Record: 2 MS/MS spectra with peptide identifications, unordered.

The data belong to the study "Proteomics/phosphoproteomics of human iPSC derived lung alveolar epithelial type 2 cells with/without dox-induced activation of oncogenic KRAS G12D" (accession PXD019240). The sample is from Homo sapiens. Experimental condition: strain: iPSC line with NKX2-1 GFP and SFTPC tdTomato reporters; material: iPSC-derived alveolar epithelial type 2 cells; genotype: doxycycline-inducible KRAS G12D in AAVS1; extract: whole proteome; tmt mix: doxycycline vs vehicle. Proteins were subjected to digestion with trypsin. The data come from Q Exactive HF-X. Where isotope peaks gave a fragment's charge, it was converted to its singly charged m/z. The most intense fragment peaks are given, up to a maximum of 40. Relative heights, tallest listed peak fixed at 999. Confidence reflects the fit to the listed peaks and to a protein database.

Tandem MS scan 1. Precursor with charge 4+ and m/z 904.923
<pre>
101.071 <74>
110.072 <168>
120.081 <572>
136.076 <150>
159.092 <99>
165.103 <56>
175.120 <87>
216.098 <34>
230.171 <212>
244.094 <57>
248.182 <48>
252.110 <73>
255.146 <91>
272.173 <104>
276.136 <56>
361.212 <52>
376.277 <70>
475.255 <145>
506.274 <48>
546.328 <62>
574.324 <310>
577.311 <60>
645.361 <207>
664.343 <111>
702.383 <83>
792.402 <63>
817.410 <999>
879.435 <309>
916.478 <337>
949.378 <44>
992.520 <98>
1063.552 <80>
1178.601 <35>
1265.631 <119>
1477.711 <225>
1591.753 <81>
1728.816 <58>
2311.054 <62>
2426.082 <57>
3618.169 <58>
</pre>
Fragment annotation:
- immonium Q, 101.071
- immonium H, 110.072
- immonium F, 120.081
- immonium W, 159.092
- y(1), 175.120
- internal SQ, 216.098
- cleaved tag, 230.171
- internal QN[Deamidated], 244.094
- internal HN, 252.110
- y(2)-NH3, 255.146
- y(2), 272.173
- internal FQ, 276.136
- b(1), 361.212
- b(2), 475.255
- y(4), 506.274
- a(3), 546.328
- b(3), 574.324
- y(5), 577.311
- b(4), 645.361
- y(6), 664.343
- b(5), 702.383
- y(7), 792.402
- b(6), 817.410
- y(8), 879.435
- b(7), 916.478
- y(9), 992.520
- b(8), 1063.552
- y(10), 1178.601
- y(11), 1265.631
- y(13), 1477.711
- y(14), 1591.753
- y(15), 1728.816
- y(21), 2311.054
- y(22), 2426.082
Rank 1: [TMT6plex]-MNVAGDVFQN[Deamidated]GESATHHNPDSWISQSASFPR
Certainty: 90%
Calculated mass: 3615.6640 Da
Intensity explained: 92%
Organism: Homo sapiens

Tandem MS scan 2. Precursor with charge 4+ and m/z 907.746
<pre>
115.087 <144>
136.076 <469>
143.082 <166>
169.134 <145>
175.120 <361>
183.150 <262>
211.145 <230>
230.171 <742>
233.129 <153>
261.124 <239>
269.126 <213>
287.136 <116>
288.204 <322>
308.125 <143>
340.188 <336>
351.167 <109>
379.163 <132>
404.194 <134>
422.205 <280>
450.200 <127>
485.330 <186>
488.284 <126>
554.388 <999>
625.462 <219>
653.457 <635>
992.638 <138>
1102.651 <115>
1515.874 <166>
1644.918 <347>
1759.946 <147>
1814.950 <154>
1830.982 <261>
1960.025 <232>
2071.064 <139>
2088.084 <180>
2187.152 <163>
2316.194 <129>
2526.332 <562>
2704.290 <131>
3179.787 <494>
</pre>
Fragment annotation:
- a(2), 115.087
- immonium Y, 136.076
- b(2), 143.082
- y(1), 175.120
- internal PL-CO, 183.150
- internal PL, 211.145
- cleaved tag, 230.171
- internal YP-CO, 233.129
- internal YP, 261.124
- b(4)-H2O, 269.126
- b(4), 287.136
- y(2), 288.204
- internal SGY, 308.125
- internal PLE, 340.188
- internal ASGY, 379.163
- a(5), 422.205
- b(5), 450.200
- y(4), 488.284
- internal PVK[TMT6plex], 554.388
- internal PVK[TMT6plex]V, 653.457
- b(9), 1102.651
- y(11), 1515.874
- y(12), 1644.918
- y(13), 1759.946
- y(14), 1830.982
- y(15), 1960.025
- y(16)-NH3, 2071.064
- y(16), 2088.084
- y(17), 2187.152
- y(18), 2316.194
- y(20), 2526.332
Rank 1: AASGYPVK[TMT6plex]VPLEVQEADEAK[TMT6plex]LQQTEAELR
Certainty: 99%
Calculated mass: 3626.9561 Da
Intensity explained: 83%
Organism: Homo sapiens